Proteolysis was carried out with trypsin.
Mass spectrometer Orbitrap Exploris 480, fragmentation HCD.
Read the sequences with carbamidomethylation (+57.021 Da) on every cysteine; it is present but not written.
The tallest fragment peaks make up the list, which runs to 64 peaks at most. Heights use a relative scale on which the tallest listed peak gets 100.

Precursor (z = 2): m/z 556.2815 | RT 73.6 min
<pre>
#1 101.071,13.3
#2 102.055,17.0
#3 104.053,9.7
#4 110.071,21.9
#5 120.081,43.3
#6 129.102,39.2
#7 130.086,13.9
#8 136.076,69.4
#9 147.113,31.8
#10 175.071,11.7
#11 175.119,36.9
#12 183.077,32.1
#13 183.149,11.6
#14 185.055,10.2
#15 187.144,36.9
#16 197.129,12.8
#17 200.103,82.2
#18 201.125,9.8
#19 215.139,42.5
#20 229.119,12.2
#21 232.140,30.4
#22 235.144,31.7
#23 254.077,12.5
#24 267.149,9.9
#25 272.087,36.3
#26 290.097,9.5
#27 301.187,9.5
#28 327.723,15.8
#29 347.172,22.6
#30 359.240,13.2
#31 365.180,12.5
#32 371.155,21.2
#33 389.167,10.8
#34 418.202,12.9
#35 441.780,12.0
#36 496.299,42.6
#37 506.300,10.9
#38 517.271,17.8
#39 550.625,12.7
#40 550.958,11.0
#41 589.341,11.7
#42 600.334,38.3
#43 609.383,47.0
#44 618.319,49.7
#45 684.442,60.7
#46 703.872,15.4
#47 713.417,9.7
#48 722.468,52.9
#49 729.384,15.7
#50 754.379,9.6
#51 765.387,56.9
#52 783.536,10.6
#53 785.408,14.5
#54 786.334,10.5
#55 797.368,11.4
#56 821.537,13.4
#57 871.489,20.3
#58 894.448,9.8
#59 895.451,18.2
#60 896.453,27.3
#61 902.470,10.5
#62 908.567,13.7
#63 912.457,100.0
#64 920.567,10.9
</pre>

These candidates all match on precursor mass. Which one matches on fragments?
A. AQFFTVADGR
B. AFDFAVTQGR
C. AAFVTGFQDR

Option A.

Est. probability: 99%
Marked peaks: 101.071 imm. Q, 120.081 imm. F, 175.119 y1, 183.077 b2-NH3, 200.103 b2, 232.140 y2, 347.172 b3, 418.202 y4, 517.271 y5, 618.319 y6, 765.387 b7, 894.448 y8-H2O, 912.457 y8
Apparently also in the isolation window: DSSVLLHLAR (2+), giving 290.097 b3, 359.240 y3, 389.167 b4, 496.299 y4, 609.383 y5, 722.468 y6, 821.537 y7, 908.567 y8